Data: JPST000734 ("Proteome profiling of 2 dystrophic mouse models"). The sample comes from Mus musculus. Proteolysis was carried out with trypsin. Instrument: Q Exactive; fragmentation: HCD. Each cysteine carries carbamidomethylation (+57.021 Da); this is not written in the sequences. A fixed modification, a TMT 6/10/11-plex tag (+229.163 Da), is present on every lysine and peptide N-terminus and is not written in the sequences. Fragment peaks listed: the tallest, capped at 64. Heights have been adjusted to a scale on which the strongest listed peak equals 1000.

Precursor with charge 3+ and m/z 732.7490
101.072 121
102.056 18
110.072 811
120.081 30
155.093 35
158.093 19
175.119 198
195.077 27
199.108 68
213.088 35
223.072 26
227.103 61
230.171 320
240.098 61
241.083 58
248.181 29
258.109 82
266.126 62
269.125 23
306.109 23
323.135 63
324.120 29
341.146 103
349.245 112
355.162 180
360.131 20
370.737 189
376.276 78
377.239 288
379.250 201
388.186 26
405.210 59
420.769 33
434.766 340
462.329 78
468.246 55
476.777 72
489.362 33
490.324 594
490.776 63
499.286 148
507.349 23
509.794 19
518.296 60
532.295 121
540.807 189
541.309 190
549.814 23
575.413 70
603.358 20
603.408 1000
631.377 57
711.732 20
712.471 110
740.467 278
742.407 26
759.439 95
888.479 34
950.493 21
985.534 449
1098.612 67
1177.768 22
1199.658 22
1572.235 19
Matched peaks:
- 175.119: y1 +R
- 405.210: y3 +TE
- 518.296: y4 +L
- 631.377: y5 +L
- 759.439: y6 +Q
- 888.479: y7 +E
- 985.534: y8 +P
- 1199.658: y10 +TL
- 377.239: b1 +F
- 490.324: b2 +L
- 603.408: b3 +L
- 740.467: b4 +H
- 370.737: b4 2+
- 434.766: b5 2+ +Q
- 499.286: b6 2+ +E
- 1098.612: b7 +T
- 549.814: b7 2+
- 158.093: y1-NH3
- 388.186: y3-NH3
- 742.407: y6-NH3
- 490.776: b6-NH3 2+
- 540.807: b7-H2O 2+
- 349.245: a1
- 462.329: a2
- 575.413: a3
- 712.471: a4
- 199.108: int. PE-CO
- 227.103: int. PE
- 240.098: int. QE-H2O
- 258.109: int. QE
- 266.126: int. HQ
- 355.162: int. PEQ
- 468.246: int. LPEQ
- 101.072: imm Q
- 102.056: imm E
- 110.072: imm H
- 120.081: imm F
- 230.171: cleaved tag
- 541.309: b7-H2O 2+ 13C
Best hit: FLLHQETLPEQLLTER (99%)
Mods: only the fixed ones
Molecular formula: C97[13C]4H163N24[15N]O29
Mass error: +4.5 ppm
Backbone bonds with an ion: 14 of 15
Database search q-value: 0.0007
From protein: Nuclear pore complex protein Nup133 (Nup133, Q8R0G9)